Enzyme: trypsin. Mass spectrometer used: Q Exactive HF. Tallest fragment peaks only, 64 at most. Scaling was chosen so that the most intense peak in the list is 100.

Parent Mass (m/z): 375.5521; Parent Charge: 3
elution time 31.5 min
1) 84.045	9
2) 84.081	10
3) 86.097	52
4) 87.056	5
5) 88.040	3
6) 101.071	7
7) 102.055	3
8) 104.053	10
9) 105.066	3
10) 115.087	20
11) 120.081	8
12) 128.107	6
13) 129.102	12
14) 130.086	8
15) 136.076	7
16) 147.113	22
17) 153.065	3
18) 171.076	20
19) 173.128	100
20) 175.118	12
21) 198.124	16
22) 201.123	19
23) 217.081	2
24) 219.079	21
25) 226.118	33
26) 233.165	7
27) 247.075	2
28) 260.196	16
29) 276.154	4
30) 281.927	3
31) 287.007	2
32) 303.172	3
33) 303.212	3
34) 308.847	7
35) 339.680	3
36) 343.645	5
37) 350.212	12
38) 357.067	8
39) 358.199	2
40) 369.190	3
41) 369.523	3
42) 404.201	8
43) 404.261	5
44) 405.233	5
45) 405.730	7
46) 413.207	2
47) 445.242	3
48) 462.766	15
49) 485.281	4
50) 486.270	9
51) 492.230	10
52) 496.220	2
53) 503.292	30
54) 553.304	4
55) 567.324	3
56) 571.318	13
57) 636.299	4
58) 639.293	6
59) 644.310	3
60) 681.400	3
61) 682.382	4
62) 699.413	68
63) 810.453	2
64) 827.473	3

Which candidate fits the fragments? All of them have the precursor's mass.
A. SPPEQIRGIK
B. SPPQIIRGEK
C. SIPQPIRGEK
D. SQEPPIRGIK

Option C, SIPQPIRGEK. Matches among the b and y ions: 2 for A, 2 for B, 7 for C and 2 for D.

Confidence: confident, 99%
Fragment assignments:
  147.113 y(1)
  276.154 y(2)
  699.413 y(6)
  350.212 y(6)++
  827.473 y(7)
  462.766 y(8)++
  308.847 y(8)+++
  201.123 b(2)
  129.102 y(1)-H2O
  130.086 y(1)-NH3
  681.400 y(6)-H2O
  682.382 y(6)-NH3
  810.453 y(7)-NH3
  405.233 y(7)-H2O++
  405.730 y(7)-NH3++
  173.128 a(2)
  198.124 int PQ-CO
  226.118 int PQ
  84.045 imm(E-H2O)
  84.081 imm(K-NH3)
  86.097 imm(L/I)
  101.071 imm(Q)
  102.055 imm(E)